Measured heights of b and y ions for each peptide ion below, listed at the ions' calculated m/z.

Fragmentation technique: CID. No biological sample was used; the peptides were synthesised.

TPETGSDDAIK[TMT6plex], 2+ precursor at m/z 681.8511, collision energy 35
199.108 (50) "b2+", 328.150 (160) "b3+", 376.276 (999) "y1+",
429.198 (120) "b4+", 439.245 (40) "y6++", 467.756 (80) "y7++",
486.219 (60) "b5+", 489.360 (480) "y2+", 518.280 (80) "y8++",
560.397 (569) "y3+", 573.251 (50) "b6+", 582.801 (90) "y9++",
631.327 (679) "y10++", 675.424 (150) "y4+", 688.278 (40) "b7+",
790.451 (340) "y5+", 803.305 (220) "b8+", 874.342 (110) "b9+",
877.483 (330) "y6+", 934.504 (649) "y7+", 987.427 (240) "b10+",
1035.552 (500) "y8+", 1164.595 (110) "y9+"

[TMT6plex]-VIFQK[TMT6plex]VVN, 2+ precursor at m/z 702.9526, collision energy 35
329.239 (130) "b1+", 442.323 (90) "b2+", 537.857 (110) "b5++",
538.837 (100) "y7++", 587.392 (559) "b6++", 589.391 (60) "b3+",
636.926 (999) "b7++", 688.456 (40) "y4+", 717.450 (30) "b4+",
816.514 (30) "y5+", 963.582 (80) "y6+", 1074.708 (10) "b5+",
1076.667 (110) "y7+"

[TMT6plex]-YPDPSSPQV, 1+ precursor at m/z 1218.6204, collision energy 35
343.198 (10) "y3+", 393.234 (80) "b1+", 430.230 (10) "y4+",
490.286 (10) "b2+", 605.313 (999) "b3+", 614.314 (110) "y6+",
789.398 (60) "b5+", 826.394 (290) "y8+", 876.430 (230) "b6+",
1101.541 (90) "b8+"

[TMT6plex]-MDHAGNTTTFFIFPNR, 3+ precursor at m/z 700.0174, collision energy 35
289.162 (10) "y2+", 307.152 (110) "b3++", 342.670 (70) "b4++",
361.211 (20) "b1+", 371.181 (90) "b5++", 386.215 (340) "y3+",
397.221 (10) "y6++", 428.203 (270) "b6++", 470.756 (110) "y7++",
476.238 (130) "b2+", 478.727 (220) "b7++", 521.279 (100) "y8++",
529.250 (90) "b8++", 533.283 (859) "y4+", 571.803 (370) "y9++",
579.774 (190) "b9++", 613.297 (270) "b3+", 622.327 (60) "y10++",
646.367 (619) "y5+", 653.308 (400) "b10++", 679.349 (260) "y11++",
684.334 (200) "b4+", 726.843 (999) "b11++", 741.355 (60) "b5+",
743.378 (40) "y13++", 783.385 (889) "b12++", 793.436 (729) "y6+",
811.907 (20) "y14++", 855.398 (60) "b6+", 856.919 (210) "b13++",
869.421 (20) "y15++", 905.445 (30) "b14++", 940.504 (480) "y7+",
956.446 (20) "b7+", 962.467 (50) "b15++", 1041.552 (340) "y8+",
1057.493 (20) "b8+", 1142.599 (170) "y9+", 1158.541 (10) "b9+",
1243.647 (50) "y10+", 1357.690 (10) "y11+", 1414.711 (30) "y12+"

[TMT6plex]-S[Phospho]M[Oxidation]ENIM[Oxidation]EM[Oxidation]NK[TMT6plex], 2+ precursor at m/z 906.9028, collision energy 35
376.276 (629) "y1+", 397.169 (579) "b1+", 457.220 (20) "y5++",
490.319 (480) "y2+", 513.762 (20) "y6++", 544.204 (70) "b2+",
570.783 (70) "y7++", 635.304 (60) "y8++", 637.354 (869) "y3+",
673.247 (949) "b3+", 708.822 (90) "y9++", 766.397 (619) "y4+",
787.289 (679) "b4+", 900.374 (20) "b5+", 913.432 (360) "y5+",
1026.516 (529) "y6+", 1047.409 (250) "b6+", 1140.559 (999) "y7+",
1176.452 (569) "b7+", 1269.602 (260) "y8+", 1323.487 (210) "b8+",
1416.637 (529) "y9+", 1437.530 (260) "b9+"

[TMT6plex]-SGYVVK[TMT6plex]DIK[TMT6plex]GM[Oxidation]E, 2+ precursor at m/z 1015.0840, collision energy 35
317.202 (10) "b1+", 374.224 (30) "b2+", 537.287 (130) "b3+",
546.845 (20) "b6++", 604.358 (100) "b7++", 636.355 (140) "b4+",
647.876 (20) "y7++", 660.900 (10) "b8++", 697.410 (20) "y8++",
709.375 (70) "y4+", 735.424 (110) "b5+", 746.944 (20) "y9++",
822.459 (420) "y5+", 828.476 (30) "y10++", 839.529 (779) "b9++",
856.987 (80) "y11++", 868.040 (210) "b10++", 937.486 (250) "y6+",
941.557 (200) "b11++", 1092.682 (160) "b6+", 1207.709 (999) "b7+",
1294.744 (80) "y7+", 1320.793 (130) "b8+", 1393.812 (60) "y8+",
1492.881 (30) "y9+", 1712.966 (10) "y11+"

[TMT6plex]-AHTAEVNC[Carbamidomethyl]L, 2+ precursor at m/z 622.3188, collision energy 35
292.133 (120) "y2+", 301.207 (10) "b1+", 370.200 (70) "b5++",
406.175 (150) "y3+", 419.735 (110) "b6++", 438.266 (50) "b2+",
476.756 (240) "b7++", 505.244 (50) "y4+", 539.314 (50) "b3+",
556.771 (999) "b8++", 610.351 (90) "b4+", 634.286 (10) "y5+",
705.324 (10) "y6+", 739.394 (220) "b5+", 806.371 (20) "y7+",
838.462 (400) "b6+", 952.505 (250) "b7+"

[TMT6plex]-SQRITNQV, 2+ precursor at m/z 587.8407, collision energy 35
246.145 (30) "y2+", 317.202 (40) "b1+", 357.727 (20) "b4++",
360.188 (20) "y3+", 408.250 (70) "b5++", 429.743 (20) "y7++",
445.261 (70) "b2+", 461.235 (20) "y4+", 465.272 (150) "b6++",
529.301 (999) "b7++", 574.320 (30) "y5+", 601.362 (30) "b3+",
714.446 (30) "b4+", 730.421 (30) "y6+", 815.494 (40) "b5+",
858.479 (50) "y7+", 929.537 (70) "b6+"

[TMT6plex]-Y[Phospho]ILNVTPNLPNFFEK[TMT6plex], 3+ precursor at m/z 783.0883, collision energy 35
326.697 (12) "y3++", 376.276 (151) "y1+", 400.231 (12) "y4++",
457.253 (23) "y5++", 473.200 (23) "b1+", 505.318 (383) "y2+",
562.321 (81) "y7++", 586.284 (35) "b2+", 619.343 (12) "y8++",
652.387 (511) "y3+", 667.869 (999) "y9++", 699.368 (58) "b3+",
718.393 (604) "y10++", 767.927 (93) "y11++", 799.455 (58) "y4+",
813.411 (93) "b4+", 824.948 (12) "y12++", 912.479 (314) "b5+",
913.498 (198) "y5+", 1010.551 (581) "y6+", 1013.527 (395) "b6+",
1123.635 (35) "y7+", 1224.623 (35) "b8+", 1237.678 (12) "y8+",
1334.731 (81) "y9+", 1337.707 (139) "b9+"